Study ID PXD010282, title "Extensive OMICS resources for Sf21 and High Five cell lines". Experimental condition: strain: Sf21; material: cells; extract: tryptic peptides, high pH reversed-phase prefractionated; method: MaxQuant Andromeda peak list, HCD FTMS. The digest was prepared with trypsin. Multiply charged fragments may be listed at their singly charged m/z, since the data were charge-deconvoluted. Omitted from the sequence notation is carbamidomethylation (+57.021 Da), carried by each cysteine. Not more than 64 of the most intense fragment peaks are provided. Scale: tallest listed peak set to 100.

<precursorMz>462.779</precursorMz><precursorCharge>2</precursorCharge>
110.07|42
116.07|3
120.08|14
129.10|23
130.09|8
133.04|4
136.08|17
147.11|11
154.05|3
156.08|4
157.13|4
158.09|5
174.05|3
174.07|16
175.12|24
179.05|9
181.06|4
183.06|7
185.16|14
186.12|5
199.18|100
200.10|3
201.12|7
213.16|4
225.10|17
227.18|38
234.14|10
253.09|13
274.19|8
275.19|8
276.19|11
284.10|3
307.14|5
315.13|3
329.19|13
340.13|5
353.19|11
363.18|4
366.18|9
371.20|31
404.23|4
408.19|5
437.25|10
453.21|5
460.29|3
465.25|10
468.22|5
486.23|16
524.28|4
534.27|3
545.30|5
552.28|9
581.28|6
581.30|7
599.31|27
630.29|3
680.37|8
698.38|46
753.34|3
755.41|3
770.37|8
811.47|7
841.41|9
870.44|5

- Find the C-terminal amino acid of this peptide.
  Lysine, written K.

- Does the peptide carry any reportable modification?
  Negative.

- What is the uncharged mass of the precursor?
  Neutral mass = 2 × (m/z − 1.00728) = 923.543 Da.

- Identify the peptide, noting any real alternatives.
  LLVLDHSK - near certain, 99%

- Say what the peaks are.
  147.11 y1, 234.14 y2, 371.20 y3, 486.23 y4, 599.31 y5, 698.38 y6, 811.47 y7, 227.18 b2, 129.10 y1-H2O, 130.09 y1-NH3, 353.19 y3-H2O, 468.22 y4-H2O, 581.30 y5-H2O, 680.37 y6-H2O, 199.18 a2, 185.16 int LV-CO, 213.16 int LV, 225.10 int HS, 253.09 int DH, 340.13 int DHS, 366.18 int LDH, 453.21 int LDHS, 465.25 int VLDH, 110.07 Imm-H

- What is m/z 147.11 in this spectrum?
  Peak at m/z 147.11, assigned y1: the last residue (K), charge 1+.